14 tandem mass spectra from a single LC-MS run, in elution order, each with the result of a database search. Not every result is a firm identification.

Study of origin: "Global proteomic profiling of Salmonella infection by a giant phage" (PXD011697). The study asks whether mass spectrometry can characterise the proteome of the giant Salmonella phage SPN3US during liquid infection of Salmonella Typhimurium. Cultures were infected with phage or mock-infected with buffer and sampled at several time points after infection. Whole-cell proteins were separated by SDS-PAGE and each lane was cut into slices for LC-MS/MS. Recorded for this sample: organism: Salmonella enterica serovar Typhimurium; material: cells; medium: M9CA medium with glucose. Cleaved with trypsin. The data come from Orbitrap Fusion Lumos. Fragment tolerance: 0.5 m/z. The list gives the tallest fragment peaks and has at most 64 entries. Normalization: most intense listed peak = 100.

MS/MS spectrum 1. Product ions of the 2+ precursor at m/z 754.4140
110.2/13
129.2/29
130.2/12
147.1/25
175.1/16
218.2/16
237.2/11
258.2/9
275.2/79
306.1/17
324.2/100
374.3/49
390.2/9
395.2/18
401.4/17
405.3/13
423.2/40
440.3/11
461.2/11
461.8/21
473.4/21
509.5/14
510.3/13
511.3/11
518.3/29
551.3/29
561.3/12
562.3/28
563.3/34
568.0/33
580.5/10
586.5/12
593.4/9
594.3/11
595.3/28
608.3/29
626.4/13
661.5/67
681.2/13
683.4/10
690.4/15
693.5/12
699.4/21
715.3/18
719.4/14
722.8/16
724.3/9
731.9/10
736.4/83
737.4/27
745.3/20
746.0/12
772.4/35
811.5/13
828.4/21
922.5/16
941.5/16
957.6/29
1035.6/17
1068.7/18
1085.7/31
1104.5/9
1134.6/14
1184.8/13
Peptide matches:
#1 ADHVQK(+57.02)GEIVVGAK, favoured
Measured neutral mass: 1506.813 Da
Ions assigned:
147.1  y1
218.2  y2
275.2  y3
374.3  y4
473.4  y5
586.5  y6
715.3  y7
772.4  y8
957.6  y9
1085.7  y10
1184.8  y11
661.5  y12^2
324.2  b3
423.2  b4
551.3  b5
736.4  b6
922.5  b8
1035.6  b9
1134.6  b10
568.0  b10^2
258.2  y3-NH3
306.1  b3-H2O
719.4  b6-NH3
395.2  a4
745.3  parent-H2O^2
737.4  b6 M+1

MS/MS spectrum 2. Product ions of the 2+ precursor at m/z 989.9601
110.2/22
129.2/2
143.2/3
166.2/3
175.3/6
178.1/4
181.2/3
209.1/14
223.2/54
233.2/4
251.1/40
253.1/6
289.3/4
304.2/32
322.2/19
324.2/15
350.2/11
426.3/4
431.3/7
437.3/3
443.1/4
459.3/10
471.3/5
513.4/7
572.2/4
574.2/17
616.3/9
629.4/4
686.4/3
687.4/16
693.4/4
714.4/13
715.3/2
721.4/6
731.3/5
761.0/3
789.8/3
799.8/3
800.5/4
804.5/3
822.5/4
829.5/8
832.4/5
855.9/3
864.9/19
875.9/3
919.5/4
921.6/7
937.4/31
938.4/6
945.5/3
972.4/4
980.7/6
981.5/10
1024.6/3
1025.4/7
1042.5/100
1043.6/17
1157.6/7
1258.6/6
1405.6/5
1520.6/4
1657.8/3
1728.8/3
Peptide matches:
#1 HIAHDFTDPLTW(+31.99)SHNR, probable
Share of listed intensity explained: 75%
Measured neutral mass: 1977.906 Da
Residues whose order the peaks leave open: none
Ions assigned:
175.3  y1
289.3  y2
426.3  y3
513.4  y4
731.3  y5
832.4  y6
945.5  y7
1042.5  y8
1157.6  y9
1258.6  y10
1405.6  y11
1520.6  y12
761.0  y12^2
1657.8  y13
829.5  y13^2
1728.8  y14
864.9  y14^2
921.6  y15^2
251.1  b2
322.2  b3
459.3  b4
574.2  b5
721.4  b6
822.5  b7
937.4  b8
714.4  y5-NH3
1024.6  y8-H2O
1025.4  y8-NH3
855.9  y14-H2O^2
233.2  b2-H2O
304.2  b3-H2O
804.5  b7-H2O
919.5  b8-H2O
223.2  a2
431.3  a4
693.4  a6
715.3  y5-NH3 M+1
938.4  b8 M+1
1043.6  y8 M+1

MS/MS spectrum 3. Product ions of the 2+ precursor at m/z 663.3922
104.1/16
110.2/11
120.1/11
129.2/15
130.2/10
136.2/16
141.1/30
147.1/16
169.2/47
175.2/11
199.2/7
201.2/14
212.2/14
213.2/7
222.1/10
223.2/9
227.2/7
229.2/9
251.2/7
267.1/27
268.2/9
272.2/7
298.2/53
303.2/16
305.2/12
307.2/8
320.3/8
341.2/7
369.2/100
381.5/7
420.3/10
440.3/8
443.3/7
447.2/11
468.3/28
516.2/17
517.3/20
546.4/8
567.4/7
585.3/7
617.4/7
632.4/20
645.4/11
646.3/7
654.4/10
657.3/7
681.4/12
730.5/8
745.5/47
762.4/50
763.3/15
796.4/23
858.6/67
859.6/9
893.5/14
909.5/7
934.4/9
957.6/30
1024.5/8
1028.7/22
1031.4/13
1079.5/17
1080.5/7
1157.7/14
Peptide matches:
#1 (+26.02)-AAEAVIIDTIRK, probable
Share of listed intensity explained: 52%
Measured neutral mass: 1324.770 Da
Residues whose order the peaks leave open: A1-A2, T9-I10
Ions assigned:
147.1  y1
303.2  y2
517.3  y4
632.4  y5
745.5  y6
858.6  y7
957.6  y8
1028.7  y9
1157.7  y10
169.2  b2
298.2  b3
369.2  b4
468.3  b5
129.2  y1-H2O
141.1  a2
341.2  a4
440.3  a5
654.4  parent-H2O^2
859.6  y7 M+1

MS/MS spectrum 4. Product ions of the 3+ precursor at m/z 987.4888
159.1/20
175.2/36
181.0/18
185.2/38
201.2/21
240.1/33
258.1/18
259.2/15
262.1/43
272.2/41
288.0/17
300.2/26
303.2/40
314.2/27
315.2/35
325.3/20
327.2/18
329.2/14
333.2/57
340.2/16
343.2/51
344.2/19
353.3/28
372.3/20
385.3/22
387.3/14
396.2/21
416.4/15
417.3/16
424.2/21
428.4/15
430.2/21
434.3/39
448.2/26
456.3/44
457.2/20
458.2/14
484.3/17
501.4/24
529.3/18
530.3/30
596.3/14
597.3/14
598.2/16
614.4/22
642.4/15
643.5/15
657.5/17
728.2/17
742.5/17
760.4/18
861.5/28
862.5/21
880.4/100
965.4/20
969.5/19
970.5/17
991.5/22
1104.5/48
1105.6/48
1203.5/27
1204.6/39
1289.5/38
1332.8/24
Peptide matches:
#1 M(+15.99)ANYTVDEFIIQLGFNENVSKNLQR via the M+1 peak, uncertain
#2 M(+15.99)ANYTVDEFIIQLGFN(+0.98)ENVSKNLQR, outside chance
#3 M(+15.99)ANYTVDEFIIQLGFNEN(+0.98)VSKNLQR, outside chance
Measured neutral mass: 2959.445 Da (M+1 peak)
Ions assigned, assuming the first:
175.2  y1
303.2  y2
416.4  y3
530.3  y4
760.4  y13^2
333.2  b3
597.3  b5
201.2  b2-H2O
315.2  b3-H2O
880.4  y15^2 or b15^2

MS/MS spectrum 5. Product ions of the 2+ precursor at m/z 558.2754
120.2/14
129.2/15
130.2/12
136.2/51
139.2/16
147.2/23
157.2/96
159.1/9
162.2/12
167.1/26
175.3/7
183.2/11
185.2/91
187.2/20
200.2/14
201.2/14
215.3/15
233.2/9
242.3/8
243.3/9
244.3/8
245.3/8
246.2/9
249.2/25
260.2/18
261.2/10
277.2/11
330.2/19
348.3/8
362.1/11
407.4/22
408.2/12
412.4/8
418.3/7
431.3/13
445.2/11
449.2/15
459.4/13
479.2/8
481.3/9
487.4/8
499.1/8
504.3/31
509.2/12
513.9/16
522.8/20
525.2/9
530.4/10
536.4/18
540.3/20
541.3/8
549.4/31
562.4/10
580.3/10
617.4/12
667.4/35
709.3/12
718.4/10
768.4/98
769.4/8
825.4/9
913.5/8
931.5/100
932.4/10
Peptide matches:
#1 (+26.02)-ASYTMEFLK, probable
Share of listed intensity explained: 63%
Measured neutral mass: 1114.536 Da
Residues whose order the peaks leave open: A1-S2
Ions assigned:
147.2  y1
260.2  y2
407.4  y3
536.4  y4
667.4  y5
768.4  y6
931.5  y7
185.2  b2
348.3  b3
449.2  b4
580.3  b5
709.3  b6
129.2  y1-H2O
242.3  y2-H2O
243.3  y2-NH3
913.5  y7-H2O
167.1  b2-H2O
330.2  b3-H2O
431.3  b4-H2O
562.4  b5-H2O
157.2  a2
549.4  parent-H2O^2
120.2  Imm-F
136.2  Imm-Y
769.4  y6 M+1
932.4  y7 M+1

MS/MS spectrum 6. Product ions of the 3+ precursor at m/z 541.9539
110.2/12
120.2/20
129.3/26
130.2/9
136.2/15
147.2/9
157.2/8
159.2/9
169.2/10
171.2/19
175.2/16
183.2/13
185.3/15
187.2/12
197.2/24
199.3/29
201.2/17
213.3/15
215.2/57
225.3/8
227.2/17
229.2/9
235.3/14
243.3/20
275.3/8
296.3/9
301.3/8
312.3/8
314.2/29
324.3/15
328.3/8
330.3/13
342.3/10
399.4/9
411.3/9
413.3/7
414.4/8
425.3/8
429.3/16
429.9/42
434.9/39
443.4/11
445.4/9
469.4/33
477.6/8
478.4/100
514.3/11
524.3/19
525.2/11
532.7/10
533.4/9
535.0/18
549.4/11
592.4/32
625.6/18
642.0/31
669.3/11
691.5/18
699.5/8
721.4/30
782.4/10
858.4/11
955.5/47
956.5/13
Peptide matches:
#1 EIVVDIPHGDAW(+3.99)LR, probable
Share of listed intensity explained: 49%
Measured neutral mass: 1622.840 Da
Residues whose order the peaks leave open: E1-I2, G9-D10, W12-L13
Ions assigned:
175.2  y1
478.4  y3
549.4  y4
275.3  y4^2
721.4  y6
429.9  y7^2
955.5  y8
535.0  y9^2
592.4  y10^2
642.0  y11^2
691.5  y12^2
243.3  b2
342.3  b3
157.2  y1-H2O
469.4  y8-H2O^2
225.3  b2-H2O
324.3  b3-H2O
443.4  b8-H2O^2
215.2  a2
413.3  a4
110.2  Imm-H
956.5  y8 M+1

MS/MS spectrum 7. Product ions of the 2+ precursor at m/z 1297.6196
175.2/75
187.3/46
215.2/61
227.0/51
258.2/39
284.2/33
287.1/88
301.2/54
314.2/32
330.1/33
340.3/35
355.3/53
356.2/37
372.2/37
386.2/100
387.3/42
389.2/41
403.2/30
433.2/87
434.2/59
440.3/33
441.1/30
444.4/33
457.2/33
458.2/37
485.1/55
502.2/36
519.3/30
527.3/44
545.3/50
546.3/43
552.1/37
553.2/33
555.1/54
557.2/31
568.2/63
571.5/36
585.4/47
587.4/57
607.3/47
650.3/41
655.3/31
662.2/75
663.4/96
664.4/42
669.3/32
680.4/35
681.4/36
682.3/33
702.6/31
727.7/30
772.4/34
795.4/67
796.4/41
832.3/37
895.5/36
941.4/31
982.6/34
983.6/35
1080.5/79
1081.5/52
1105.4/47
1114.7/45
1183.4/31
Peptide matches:
#1 DGNVVSLSGEAQSGLVDAVNEYNQK via the M+1 peak, uncertain
#2 DGNVVSLSGEAQSGLVDAVN(+0.98)EYNQK, outside chance
Measured neutral mass: 2593.225 Da (M+1 peak)
Ions assigned, assuming the first:
389.2  y3
681.4  y5
795.4  y6
1080.5  y9
287.1  b3
386.2  b4
485.1  b5
772.4  b8
941.4  b10-NH3
796.4  y6 M+1
1081.5  y9 M+1

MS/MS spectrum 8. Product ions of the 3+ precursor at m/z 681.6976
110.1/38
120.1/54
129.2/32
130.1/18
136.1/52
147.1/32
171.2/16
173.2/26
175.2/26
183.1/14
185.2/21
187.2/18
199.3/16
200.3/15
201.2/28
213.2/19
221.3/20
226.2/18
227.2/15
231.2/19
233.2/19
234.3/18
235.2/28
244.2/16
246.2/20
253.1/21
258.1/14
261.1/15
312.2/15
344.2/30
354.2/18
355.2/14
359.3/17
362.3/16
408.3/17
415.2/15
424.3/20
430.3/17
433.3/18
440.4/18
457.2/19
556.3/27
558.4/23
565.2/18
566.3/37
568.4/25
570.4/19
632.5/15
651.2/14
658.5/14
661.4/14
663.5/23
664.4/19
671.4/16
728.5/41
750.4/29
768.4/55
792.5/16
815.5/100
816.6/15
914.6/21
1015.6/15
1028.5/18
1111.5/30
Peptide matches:
#1 (+26.02)-KYDFSTPYTVSGIQALVK, favoured
Measured neutral mass: 2042.071 Da
Ions assigned:
147.1  y1
246.2  y2
359.3  y3
430.3  y4
558.4  y5
671.4  y6
728.5  y7
815.5  y8
408.3  y8^2
914.6  y9
1015.6  y10
433.3  b3
768.4  b6
1028.5  b8
565.2  b9^2
658.5  b11^2
129.2  y1-H2O
415.2  b3-H2O
750.4  b6-H2O
1111.5  b9-H2O
556.3  b9-H2O^2
120.1  Imm-F
136.1  Imm-Y
816.6  y8 M+1

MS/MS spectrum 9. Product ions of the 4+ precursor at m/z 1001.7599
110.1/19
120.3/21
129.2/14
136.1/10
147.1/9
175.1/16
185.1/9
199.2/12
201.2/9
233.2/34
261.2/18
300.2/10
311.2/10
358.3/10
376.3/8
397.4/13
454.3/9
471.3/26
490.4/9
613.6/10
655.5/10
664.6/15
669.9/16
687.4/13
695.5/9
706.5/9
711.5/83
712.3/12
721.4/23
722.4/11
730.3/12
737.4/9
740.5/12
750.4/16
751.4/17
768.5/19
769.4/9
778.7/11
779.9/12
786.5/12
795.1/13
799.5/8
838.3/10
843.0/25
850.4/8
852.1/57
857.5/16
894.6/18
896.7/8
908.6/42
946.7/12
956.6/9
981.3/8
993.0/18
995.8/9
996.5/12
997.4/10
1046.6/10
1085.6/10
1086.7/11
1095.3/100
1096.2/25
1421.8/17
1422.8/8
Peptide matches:
#1 LFN(+0.98)NKPEEHLDYSNIPTVVFSHPPIGTVGLSEPQAR, favoured
#2 LFNN(+0.98)KPEEHLDYSNIPTVVFSHPPIGTVGLSEPQAR, outside chance
Measured neutral mass: 4003.010 Da
Ions assigned, assuming the first:
175.1  y1
471.3  y4
857.5  y8
956.6  y9
1421.8  y14
711.5  y14^2
779.9  y15^2
946.7  y18^2
664.6  y19^3
1046.6  y20^2
1095.3  y21^2
261.2  b2
376.3  b3
490.4  b4
669.9  b11^2
751.4  b12^2
795.1  b13^2
852.1  b14^2
908.6  b15^2
454.3  y4-NH3
233.2  a2
358.3  b6^2 or b3-H2O
687.4  y6 or a6
110.1  Imm-H
136.1  Imm-Y
1422.8  y14 M+1

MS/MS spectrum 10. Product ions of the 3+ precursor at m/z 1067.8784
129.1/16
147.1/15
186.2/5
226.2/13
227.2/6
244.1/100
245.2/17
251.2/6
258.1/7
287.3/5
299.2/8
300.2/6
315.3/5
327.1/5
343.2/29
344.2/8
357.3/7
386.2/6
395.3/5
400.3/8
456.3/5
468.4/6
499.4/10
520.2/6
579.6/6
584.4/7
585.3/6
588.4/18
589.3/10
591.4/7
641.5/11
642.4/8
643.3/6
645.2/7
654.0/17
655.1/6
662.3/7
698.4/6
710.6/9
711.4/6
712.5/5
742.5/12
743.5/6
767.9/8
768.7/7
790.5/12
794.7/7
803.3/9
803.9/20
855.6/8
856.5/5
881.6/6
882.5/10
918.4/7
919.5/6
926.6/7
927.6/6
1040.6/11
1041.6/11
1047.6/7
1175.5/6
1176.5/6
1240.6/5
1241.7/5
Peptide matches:
#1 HIGPDAAQQ(+0.98)QEMLNAVGAESLNALTGQIVPK, outside chance
#2 HIGPDAAQQQ(+0.98)EMLNAVGAESLNALTGQIVPK, outside chance
#3 HIGPDAAQQQEMLN(+0.98)AVGAESLNALTGQIVPK, outside chance
Measured neutral mass: 3200.613 Da
Ions assigned, assuming the first:
147.1  y1
244.1  y2
343.2  y3
456.3  y4
584.4  y5
641.5  y6
742.5  y7
855.6  y8
926.6  y9
1040.6  y10
1240.6  y12
251.2  b2
520.2  b5
591.4  b6
662.3  b7
790.5  b8
1047.6  b10
767.9  b14^2
803.3  b15^2
881.6  b17^2
129.1  y1-H2O
226.2  y2-H2O
882.5  y18-H2O^2
743.5  y7 M+1
856.5  y8 M+1

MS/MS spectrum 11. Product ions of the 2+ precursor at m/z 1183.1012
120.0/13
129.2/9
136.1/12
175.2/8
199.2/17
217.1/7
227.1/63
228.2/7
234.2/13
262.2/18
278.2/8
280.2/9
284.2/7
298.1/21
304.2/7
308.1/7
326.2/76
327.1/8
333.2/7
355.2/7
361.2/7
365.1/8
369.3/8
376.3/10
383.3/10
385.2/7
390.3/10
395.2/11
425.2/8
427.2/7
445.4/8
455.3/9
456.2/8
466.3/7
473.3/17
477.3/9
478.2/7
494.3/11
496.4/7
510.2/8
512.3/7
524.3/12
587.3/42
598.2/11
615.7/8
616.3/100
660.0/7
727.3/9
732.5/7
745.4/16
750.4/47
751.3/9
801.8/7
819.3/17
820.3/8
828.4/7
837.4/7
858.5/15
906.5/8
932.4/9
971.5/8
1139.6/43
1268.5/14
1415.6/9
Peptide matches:
#1 (+26.02)-EAVFNYSLFEPALLEPEGVSK, probable
Share of listed intensity explained: 69%
Measured neutral mass: 2364.188 Da
Residues whose order the peaks leave open: E1-A2, L8-F9, P11-A12, P16-E17, S20-K21
Ions assigned:
234.2  y2
333.2  y3
390.3  y4
616.3  y6
745.4  y7
858.5  y8
971.5  y9
1139.6  y11
1268.5  y12
227.1  b2
326.2  b3
473.3  b4
587.3  b5
750.4  b6
837.4  b7
129.2  y1-H2O
217.1  y2-NH3
598.2  y6-H2O
727.3  y7-H2O
308.1  b3-H2O
455.3  b4-H2O
732.5  b6-H2O
819.3  b7-H2O
932.4  b8-H2O
199.2  a2
298.1  a3
120.0  Imm-F
136.1  Imm-Y
751.3  b6 M+1

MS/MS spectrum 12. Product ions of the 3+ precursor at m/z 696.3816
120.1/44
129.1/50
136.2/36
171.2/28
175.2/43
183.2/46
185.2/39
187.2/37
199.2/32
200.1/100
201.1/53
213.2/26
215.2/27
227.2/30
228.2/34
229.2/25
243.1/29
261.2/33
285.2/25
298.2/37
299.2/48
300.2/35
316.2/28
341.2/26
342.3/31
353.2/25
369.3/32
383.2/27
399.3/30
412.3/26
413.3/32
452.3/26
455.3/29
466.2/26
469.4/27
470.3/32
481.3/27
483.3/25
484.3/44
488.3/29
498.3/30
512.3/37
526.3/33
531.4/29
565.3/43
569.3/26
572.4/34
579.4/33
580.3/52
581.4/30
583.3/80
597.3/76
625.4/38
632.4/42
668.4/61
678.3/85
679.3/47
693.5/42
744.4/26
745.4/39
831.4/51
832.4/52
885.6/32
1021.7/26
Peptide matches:
#1 RDVLIATREGETLQTEVR via the M+1 peak, uncertain
#2 GAELDLLIVM(+15.99)KRTSDRPR via the M+1 peak, outside chance
Measured neutral mass: 2086.123 Da (M+1 peak)
Ions assigned, assuming the first:
175.2  y1
632.4  y5
745.4  y6
488.3  y8^2
484.3  b4
243.1  b4^2
597.3  b5
299.2  b5^2
668.4  b6
353.2  b3-H2O
466.2  b4-H2O
579.4  b5-H2O
129.1  a1

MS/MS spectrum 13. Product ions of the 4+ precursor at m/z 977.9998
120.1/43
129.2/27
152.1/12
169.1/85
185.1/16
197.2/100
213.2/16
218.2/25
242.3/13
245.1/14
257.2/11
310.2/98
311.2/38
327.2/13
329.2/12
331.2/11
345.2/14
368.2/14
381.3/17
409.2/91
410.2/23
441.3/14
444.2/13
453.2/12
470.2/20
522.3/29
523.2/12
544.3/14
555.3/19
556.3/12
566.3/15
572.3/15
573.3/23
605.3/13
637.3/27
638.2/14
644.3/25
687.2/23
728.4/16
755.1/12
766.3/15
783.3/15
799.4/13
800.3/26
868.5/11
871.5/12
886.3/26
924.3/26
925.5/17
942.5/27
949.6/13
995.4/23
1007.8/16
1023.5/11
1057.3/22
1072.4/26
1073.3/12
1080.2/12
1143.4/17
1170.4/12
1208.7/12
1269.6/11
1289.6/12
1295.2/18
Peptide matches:
#1 (+26.02)-AVIVLDENDNVIFSQLVDEITHEPDYDAALNVLKA, probable
Share of listed intensity explained: 51%
Measured neutral mass: 3907.970 Da
Residues whose order the peaks leave open: A1-V2, N8-D9, N10-V11, I12-L16, D18-E23, P24-D27, N31-V32, K34-A35
Ions assigned:
218.2  y2
331.2  y3
544.3  y5
329.2  y6^2
728.4  y7
799.4  y8
1289.6  y12
1007.8  y18^2
1057.3  y19^2
197.2  b2
310.2  b3
409.2  b4
522.3  b5
637.3  b6
766.3  b7
995.4  b9
1208.7  b11
169.1  a2
381.3  a4
120.1  Imm-F
410.2  b4 M+1
523.2  b5 M+1
638.2  b6 M+1

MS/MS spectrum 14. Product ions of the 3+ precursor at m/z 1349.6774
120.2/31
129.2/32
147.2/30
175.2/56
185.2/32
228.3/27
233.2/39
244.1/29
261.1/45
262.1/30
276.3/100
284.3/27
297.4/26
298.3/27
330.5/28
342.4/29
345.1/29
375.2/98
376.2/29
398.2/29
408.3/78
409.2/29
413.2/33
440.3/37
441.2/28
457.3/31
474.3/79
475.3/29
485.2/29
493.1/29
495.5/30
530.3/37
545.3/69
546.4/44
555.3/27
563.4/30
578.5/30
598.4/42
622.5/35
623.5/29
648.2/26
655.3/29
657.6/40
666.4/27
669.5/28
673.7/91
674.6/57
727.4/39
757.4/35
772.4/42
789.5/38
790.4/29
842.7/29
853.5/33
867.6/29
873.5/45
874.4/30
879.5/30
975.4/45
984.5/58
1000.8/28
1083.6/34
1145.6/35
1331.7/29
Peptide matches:
#1 FIFITSQFVISEQAGGIDDENIQYNAGNTTVQAVVTR via the M+1 peak, probable
Share of listed intensity explained: 44%
Measured neutral mass: 4046.010 Da (M+1 peak)
Residues whose order the peaks leave open: F1-I2, I4-T5, S6-F8, I10-A26, G27-T29
Ions assigned:
175.2  y1
276.3  y2
375.2  y3
474.3  y4
545.3  y5
673.7  y6
772.4  y7
873.5  y8
1145.6  y11
261.1  b2
408.3  b3
622.5  b5
984.5  b8
1083.6  b9
655.3  y6-H2O
233.2  a2
120.2  Imm-F
376.2  y3 M+1
409.2  b3 M+1
475.3  y4 M+1
874.4  y8 M+1